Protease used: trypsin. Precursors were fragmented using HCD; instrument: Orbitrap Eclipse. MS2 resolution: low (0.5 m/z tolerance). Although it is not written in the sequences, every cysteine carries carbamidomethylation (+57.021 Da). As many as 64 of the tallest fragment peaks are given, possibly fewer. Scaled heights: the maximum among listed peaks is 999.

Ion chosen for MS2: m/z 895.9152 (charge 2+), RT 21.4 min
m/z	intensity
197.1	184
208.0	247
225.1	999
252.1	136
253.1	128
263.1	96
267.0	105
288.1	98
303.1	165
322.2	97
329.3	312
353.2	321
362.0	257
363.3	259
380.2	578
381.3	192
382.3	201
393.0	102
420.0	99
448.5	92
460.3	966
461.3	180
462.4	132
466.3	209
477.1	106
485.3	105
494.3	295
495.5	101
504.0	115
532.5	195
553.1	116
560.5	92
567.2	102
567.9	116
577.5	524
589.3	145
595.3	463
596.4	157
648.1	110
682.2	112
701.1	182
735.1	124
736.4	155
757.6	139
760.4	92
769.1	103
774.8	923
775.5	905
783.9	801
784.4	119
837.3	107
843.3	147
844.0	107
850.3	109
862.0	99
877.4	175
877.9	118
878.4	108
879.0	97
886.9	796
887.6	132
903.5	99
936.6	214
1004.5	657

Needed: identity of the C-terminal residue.
R = arginine.

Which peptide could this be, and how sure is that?
#1 SHPACSFTQATATQGAR	99%

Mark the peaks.
- a2, 197.1
- b2, 225.1
- y3, 303.1
- b3, 322.2
- b5, 553.1
- y8, 775.5
- y15(2+), 783.9
- prec-H2O(2+), 886.9
- y9, 903.5
- y10, 1004.5